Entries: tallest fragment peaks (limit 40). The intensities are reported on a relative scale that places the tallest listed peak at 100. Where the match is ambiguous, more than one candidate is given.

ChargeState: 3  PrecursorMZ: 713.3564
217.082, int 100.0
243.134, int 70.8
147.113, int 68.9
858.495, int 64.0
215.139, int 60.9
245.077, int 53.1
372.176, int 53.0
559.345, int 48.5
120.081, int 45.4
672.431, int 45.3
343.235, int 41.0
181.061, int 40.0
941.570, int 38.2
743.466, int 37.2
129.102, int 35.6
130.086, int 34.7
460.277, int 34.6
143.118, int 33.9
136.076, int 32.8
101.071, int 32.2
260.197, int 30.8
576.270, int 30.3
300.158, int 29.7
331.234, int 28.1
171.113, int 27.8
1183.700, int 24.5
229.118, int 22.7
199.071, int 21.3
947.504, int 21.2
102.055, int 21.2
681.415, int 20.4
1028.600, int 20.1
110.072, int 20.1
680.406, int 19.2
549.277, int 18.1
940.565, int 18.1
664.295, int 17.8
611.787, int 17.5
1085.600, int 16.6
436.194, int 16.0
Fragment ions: y(1) +K (147.113), y(2) +L (260.197), y(3) +A (331.234), y(4) +E (460.277), y(5) +V (559.345), y(6) +L (672.431), y(7) +A (743.466), y(8) +D (858.495), y(10) +GL (1028.600), y(18)++ (947.504), b(2) +DE (245.077), y(1)-H2O (129.102), y(1)-NH3 (130.086), a(2) (217.082), int GL-CO (143.118), int GL (171.113), int LD (229.118), int LDA (300.158), int PSNH (436.194), int PSNHL (549.277), immonium E (102.055), immonium H (110.072)
Candidate: DEPSNHLDTTGLDALVEALK (almost certain, 99%)
Modifications: none; Monoisotopic mass: 2137.0539 Da; Precursor mass error: -3.0 ppm; Matched intensity: 58%; Protein match: Protein GCN20 (GCN20, P43535); Position in protein: 675-694; Organism: Saccharomyces cerevisiae; Precursor neutral mass: 2137.047 Da; Residues whose order the peaks leave open: D1-E2, P3-T10, G11-L12

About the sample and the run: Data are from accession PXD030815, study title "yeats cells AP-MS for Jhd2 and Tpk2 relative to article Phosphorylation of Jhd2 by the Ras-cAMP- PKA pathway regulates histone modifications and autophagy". Organism of origin: Saccharomyces cerevisiae. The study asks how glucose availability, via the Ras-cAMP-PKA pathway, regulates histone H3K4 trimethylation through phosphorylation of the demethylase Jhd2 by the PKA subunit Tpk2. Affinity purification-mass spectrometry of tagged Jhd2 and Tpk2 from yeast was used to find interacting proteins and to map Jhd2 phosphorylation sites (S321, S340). Sample details: material: affinity-purified protein complexes from cell lysate; medium: YPD rich medium; time: grown to OD600 1.0; extract: anti-FLAG or IgG bead affinity purification, on-bead trypsin digest. Proteolysis: trypsin. Instrument: Q Exactive HF; fragmentation: HCD.